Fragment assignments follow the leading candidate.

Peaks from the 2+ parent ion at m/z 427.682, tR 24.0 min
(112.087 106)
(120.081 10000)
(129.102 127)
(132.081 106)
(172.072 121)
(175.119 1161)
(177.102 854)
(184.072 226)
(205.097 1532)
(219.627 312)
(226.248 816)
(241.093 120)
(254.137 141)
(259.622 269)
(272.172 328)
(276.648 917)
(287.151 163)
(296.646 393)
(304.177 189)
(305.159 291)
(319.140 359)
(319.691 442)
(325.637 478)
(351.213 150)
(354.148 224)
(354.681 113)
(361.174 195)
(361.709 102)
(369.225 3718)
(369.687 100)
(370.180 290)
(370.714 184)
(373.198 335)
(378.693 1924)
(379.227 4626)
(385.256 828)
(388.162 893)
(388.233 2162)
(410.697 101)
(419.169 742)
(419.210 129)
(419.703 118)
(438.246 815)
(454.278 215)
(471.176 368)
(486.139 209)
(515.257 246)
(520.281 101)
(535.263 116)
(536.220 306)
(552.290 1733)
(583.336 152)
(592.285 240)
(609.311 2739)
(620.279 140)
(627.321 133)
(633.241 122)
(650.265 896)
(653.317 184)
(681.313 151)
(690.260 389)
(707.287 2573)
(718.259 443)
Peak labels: y1 +R = 175.12 | y2 +P = 272.17 | y3 +P = 369.23 | y4 +S(ph) = 536.22 | y5 +N = 650.27 | y5++ = 325.64 | y6 +G = 707.29 | y6++ = 354.15 | b2 +FG = 205.10 | b3 +N = 319.14 | b4 +S(ph) = 486.14 | y3-H2O = 351.21 | y4-H3PO4 = 438.25 | y4-H3PO4++ = 219.63 | y5-H3PO4 = 552.29 | y5-NH3 = 633.24 | y5-H3PO4++ = 276.65 | y6-H3PO4 = 609.31 | y6-NH3 = 690.26 | y6-H3PO4++ = 305.16 | b4-H3PO4 = 388.16 | a2 = 177.10 | precursor-H3PO4++ = 378.69 | precursor-NH3++ = 419.17 | int GN = 172.07 | imm. R-NH3 = 112.09 | imm. F = 120.08
Possible identities:
#1 FGNS(ph)PPR (99%)
Mods: phosphorylation on S4; Elemental formula: C34H52N11O13P; Matched intensity: 70%; Backbone bonds with an ion: 6 of 6; Neutral mass: 853.349 Da

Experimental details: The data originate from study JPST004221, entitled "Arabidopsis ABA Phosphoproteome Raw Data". The sample was sourced from Arabidopsis thaliana. Experimental condition: strain: Col-0; genotype: wild type; material: shoot; treatment: abscisic acid (ABA); dose: 50 µM; time: 90 min; extract: phosphopeptide enrichment (HAMMOC). Digestion protease: trypsin. Setup: Q Exactive, HCD.